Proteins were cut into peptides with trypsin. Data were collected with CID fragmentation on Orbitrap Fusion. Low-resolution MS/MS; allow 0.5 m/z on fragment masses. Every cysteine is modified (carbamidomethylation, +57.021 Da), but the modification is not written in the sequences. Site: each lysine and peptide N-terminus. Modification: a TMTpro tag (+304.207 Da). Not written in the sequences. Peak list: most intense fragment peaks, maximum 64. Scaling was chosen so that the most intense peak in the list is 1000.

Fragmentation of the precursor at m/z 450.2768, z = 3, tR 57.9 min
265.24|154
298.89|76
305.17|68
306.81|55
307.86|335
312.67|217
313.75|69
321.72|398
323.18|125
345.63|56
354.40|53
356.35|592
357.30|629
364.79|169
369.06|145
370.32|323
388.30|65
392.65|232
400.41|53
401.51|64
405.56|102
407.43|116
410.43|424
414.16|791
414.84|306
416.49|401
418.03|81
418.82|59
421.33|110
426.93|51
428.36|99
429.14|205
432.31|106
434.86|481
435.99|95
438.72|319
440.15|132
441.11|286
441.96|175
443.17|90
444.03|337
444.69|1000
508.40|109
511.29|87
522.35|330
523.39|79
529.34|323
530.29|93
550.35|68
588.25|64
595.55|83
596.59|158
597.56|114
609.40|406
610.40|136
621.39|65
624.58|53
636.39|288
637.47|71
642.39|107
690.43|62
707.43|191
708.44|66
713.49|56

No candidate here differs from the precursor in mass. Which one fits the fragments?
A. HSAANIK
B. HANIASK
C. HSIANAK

Candidate C.

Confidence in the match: 95%
Fragment matches: 265.24: b2(2+) | 321.72: b3(2+) | 354.40: y4(2+) | 357.30: b4(2+) | 414.16: b5(2+) or a1 | 511.29: b2-H2O | 522.35: y2 | 523.39: y2 13C | 529.34: b2 | 530.29: b2 13C | 636.39: y3 | 637.47: y3 13C | 642.39: b3 | 690.43: y4-NH3 | 707.43: y4 | 708.44: y4 13C | 713.49: b4